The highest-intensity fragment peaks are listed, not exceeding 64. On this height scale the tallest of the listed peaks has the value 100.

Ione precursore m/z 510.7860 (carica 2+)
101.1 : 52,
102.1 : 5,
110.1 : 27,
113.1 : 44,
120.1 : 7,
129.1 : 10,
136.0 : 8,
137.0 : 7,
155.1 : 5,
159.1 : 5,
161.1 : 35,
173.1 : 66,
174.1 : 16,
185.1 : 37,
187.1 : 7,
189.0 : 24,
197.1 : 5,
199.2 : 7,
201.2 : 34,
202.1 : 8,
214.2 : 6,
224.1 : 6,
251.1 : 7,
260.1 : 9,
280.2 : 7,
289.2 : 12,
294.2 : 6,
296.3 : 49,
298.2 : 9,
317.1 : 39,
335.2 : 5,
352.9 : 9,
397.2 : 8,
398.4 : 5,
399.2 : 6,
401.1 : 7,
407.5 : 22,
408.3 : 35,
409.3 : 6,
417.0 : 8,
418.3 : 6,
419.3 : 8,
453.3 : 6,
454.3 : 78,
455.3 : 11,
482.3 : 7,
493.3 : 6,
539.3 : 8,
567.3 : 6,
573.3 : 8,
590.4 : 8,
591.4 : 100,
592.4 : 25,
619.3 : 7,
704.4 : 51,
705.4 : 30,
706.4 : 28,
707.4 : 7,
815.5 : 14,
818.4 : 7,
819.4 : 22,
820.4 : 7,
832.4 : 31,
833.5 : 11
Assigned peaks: 185.1 (y1), 298.2 (y2), 397.2 (y3), 454.3 (y4), 591.4 (y5), 296.3 (y5++), 704.4 (y6), 352.9 (y6++), 832.4 (y7), 482.3 (y8++), 189.0 (b2), 317.1 (b3), 567.3 (b5), 280.2 (y2-H2O), 573.3 (y5-H2O), 815.5 (y7-NH3), 818.4 (b8-H2O), 819.4 (b8-NH3), 161.1 (a2), 289.2 (a3), 539.3 (a5), 110.1 (imm. H), 455.3 (y4 13C), 592.4 (y5 13C), 705.4 (y6 13C), 820.4 (b8-NH3 13C), 833.5 (y7 13C)
Suggested sequence: GMQLHGVLR[Label:13C(6)15N(4)], probability 99%
PTMs: a heavy SILAC label on R9
Chemical formula: C37[13C]6H75N11[15N]4O11S
Theoretical neutral mass: 1019.5574 Da
Explained intensity: 58%
Backbone bonds with an ion: 8 of 8
Residues the ladder does not order: none

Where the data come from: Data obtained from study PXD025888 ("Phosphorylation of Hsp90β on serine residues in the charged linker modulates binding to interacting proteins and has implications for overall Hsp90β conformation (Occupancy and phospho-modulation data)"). Origin (species): Homo sapiens. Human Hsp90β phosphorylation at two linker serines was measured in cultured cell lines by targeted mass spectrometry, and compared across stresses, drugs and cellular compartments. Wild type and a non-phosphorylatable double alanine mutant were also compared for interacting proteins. Recorded on Orbitrap Fusion. MS2 resolution: low (0.5 m/z tolerance).